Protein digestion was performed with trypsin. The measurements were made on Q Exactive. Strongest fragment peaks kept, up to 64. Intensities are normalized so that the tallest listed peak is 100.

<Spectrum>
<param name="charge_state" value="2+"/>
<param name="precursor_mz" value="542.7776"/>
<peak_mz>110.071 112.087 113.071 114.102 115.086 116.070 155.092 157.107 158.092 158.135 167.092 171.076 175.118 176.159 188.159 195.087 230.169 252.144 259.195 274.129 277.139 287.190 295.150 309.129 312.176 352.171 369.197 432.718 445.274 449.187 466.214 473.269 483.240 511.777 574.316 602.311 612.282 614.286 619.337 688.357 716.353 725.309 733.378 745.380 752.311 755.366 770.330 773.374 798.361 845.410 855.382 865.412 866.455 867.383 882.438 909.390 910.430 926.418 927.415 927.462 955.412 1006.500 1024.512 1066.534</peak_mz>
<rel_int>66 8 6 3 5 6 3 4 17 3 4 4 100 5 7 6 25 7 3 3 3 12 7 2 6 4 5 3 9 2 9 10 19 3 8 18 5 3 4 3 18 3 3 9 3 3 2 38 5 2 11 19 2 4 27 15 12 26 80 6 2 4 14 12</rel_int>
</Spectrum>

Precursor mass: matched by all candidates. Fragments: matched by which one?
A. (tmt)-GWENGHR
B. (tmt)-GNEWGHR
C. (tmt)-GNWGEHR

It's A: (tmt)-GWENGHR.

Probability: 99%
Peak identities:
H immonium 110.071
R-NH3 immonium 112.087
y1-H2O 157.107
y1-NH3 158.092
GH-CO internal 167.092
y1 175.118
GH internal 195.087
tag ion 230.169
a1 259.195
b1 287.190
y2-NH3 295.150
NGH internal 309.129
y2 312.176
y3-NH3 352.171
y3 369.197
a2 445.274
y4-NH3 466.214
b2 473.269
y4 483.240
a3 574.316
b3 602.311
y5 612.282
a4 688.357
b4 716.353
a5 745.380
b5-H2O 755.366
b5 773.374
y6 798.361
a6 882.438
b6 910.430